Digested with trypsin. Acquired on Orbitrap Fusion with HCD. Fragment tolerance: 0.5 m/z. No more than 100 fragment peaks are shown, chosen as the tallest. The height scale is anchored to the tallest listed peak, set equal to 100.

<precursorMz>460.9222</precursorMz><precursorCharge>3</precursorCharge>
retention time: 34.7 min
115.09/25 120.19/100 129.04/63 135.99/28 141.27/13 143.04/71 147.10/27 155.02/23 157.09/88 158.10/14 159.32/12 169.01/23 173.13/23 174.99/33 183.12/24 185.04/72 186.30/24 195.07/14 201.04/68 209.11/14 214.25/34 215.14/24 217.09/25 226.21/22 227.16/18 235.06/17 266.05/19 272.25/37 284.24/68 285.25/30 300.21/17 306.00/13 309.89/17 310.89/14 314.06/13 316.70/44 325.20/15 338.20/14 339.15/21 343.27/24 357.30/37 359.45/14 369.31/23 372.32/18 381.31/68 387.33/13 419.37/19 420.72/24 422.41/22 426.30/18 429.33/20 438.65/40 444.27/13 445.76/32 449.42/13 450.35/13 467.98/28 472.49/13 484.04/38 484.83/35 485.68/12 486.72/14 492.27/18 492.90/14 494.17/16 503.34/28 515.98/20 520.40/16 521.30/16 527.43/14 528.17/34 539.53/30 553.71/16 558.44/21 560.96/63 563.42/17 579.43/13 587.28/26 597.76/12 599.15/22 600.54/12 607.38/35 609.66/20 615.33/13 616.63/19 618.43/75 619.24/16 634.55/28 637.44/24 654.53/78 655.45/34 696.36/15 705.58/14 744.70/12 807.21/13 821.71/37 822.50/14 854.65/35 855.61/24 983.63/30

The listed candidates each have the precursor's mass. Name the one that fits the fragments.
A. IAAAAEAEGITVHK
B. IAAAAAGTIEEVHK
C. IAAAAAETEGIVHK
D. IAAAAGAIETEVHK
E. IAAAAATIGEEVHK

Answer: A

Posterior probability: 99%
Peak identities: [(147.10, "y1"), (157.09, "a2"), (185.04, "b2"), (284.24, "y2"), (449.42, "b10^2"), (492.27, "y9^2"), (527.43, "b6"), (528.17, "y10^2"), (563.42, "y11^2"), (579.43, "y5-H2O"), (599.15, "y12^2"), (634.55, "y13^2"), (654.53, "y6"), (655.45, "y6 iso1"), (854.65, "y8"), (855.61, "y8 iso1"), (983.63, "y9")]